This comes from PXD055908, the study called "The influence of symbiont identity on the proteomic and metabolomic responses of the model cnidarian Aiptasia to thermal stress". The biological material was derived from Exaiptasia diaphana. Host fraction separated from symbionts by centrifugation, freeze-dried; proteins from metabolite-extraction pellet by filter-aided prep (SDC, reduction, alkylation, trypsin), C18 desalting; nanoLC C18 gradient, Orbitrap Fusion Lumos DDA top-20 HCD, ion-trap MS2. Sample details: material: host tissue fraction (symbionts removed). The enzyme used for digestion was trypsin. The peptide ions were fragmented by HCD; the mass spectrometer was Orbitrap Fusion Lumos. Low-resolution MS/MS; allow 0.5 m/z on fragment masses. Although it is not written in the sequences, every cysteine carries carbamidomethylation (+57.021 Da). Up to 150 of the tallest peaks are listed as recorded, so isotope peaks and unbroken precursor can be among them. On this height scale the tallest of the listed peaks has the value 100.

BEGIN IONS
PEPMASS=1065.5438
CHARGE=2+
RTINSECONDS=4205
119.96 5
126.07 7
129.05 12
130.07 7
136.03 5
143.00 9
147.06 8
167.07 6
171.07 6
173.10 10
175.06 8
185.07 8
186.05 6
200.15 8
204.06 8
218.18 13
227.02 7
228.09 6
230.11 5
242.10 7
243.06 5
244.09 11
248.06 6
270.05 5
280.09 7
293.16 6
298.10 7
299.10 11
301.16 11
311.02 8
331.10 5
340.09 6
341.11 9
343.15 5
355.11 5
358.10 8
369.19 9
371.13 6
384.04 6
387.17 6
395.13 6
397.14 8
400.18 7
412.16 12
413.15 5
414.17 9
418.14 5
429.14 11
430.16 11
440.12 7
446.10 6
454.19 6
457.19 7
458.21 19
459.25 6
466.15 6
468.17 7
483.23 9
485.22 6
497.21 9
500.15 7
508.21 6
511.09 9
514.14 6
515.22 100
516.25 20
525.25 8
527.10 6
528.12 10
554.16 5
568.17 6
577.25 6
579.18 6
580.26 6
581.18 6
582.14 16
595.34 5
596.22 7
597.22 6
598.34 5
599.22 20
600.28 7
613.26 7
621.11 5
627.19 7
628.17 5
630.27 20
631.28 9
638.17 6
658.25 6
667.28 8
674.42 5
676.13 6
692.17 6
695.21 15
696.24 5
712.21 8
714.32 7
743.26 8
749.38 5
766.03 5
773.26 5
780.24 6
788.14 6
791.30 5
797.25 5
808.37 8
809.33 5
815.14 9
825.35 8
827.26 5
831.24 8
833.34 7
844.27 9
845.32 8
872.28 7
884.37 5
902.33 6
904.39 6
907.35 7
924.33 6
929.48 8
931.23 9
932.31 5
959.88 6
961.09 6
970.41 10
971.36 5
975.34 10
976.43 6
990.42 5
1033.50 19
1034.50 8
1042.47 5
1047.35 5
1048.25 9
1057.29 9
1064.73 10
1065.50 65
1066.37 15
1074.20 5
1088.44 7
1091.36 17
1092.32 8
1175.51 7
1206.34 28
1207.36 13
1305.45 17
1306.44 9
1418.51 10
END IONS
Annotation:
ion	m/z
y1-H2O	129.05
a2	143.00
y1	147.06
b2	171.07
y2-H2O	200.15
y2	218.18
b3	299.10
y3	331.10
b4-NH3	397.14
y4-H2O	400.18
b4	414.17
y4	418.14
y5-H2O	497.21
a5	500.15
b5-NH3	511.09
y5	515.22
y5 isotope	516.25
b5	528.12
b6-H2O	581.18
b6-NH3	582.14
b6	599.22
b6 isotope	600.28
y6-NH3	613.26
y6	630.27
y6 isotope	631.28
b7-NH3	695.21
b7-NH3 isotope	696.24
b7	712.21
y7	743.26
b8-NH3	808.37
b8-NH3 isotope	809.33
b8	825.35
y8	844.27
b9	924.33
y9	931.23
y9 isotope	932.31
p-NH3 2+	1057.29
y10	1091.36
y10 isotope	1092.32
y11	1206.34
y11 isotope	1207.36
y12	1305.45
y12 isotope	1306.44
y13	1418.51
Candidate sequences:
1. AVQDNALLVDCSTIDPSIAK - 99%
PTMs: only the fixed ones; Formula: C90H152N24O33S; Calculated monoisotopic mass: 2129.0674 Da; Explained intensity: 40%; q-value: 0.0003; Source protein: 3-hydroxyisobutyrate dehydrogenase (A0A913YAJ3); Neutral mass: 2129.073 Da; Stretches of unproven order: A1-V2